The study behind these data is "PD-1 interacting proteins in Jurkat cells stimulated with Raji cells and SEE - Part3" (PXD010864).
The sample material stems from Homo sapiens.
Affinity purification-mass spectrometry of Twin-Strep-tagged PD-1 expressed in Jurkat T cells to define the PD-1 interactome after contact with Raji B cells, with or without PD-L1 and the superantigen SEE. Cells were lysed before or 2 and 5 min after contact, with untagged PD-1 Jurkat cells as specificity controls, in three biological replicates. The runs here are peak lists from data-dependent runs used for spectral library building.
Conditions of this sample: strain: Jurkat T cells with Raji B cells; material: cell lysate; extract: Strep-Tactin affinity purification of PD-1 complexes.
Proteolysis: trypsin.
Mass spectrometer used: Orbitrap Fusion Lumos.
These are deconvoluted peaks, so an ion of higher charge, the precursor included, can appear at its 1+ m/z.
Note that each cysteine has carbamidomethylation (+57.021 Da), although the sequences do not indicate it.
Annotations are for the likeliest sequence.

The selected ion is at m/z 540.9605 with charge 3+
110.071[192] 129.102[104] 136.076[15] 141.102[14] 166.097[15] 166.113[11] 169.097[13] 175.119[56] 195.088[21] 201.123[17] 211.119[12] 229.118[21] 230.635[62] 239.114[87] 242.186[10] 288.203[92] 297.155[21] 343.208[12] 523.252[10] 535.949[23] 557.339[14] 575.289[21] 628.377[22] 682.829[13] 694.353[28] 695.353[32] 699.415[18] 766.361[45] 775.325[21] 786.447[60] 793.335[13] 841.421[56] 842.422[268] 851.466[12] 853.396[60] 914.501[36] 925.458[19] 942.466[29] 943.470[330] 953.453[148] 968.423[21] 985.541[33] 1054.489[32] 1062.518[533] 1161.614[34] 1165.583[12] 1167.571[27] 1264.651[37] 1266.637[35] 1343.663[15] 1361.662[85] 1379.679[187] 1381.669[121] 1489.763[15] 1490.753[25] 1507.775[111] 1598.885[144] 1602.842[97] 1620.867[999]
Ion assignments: 166.113: y2^2+, 175.119: y1, 230.635: y3^2+, 242.186: b2, 575.289: y4, 1161.614: b10, 1165.583: y9, 1264.651: y10, 1361.662: y11-H2O, 1379.679: y11, 1489.763: y12-H2O, 1490.753: y12-NH3, 1507.775: y12, 1620.867: parent
Candidate sequences: {"LKDVLLQVDDERR with a sodium ion in place of a proton (+21.982 Da) (unlocalised)": 0.40}
Measured neutral mass: 1619.860 Da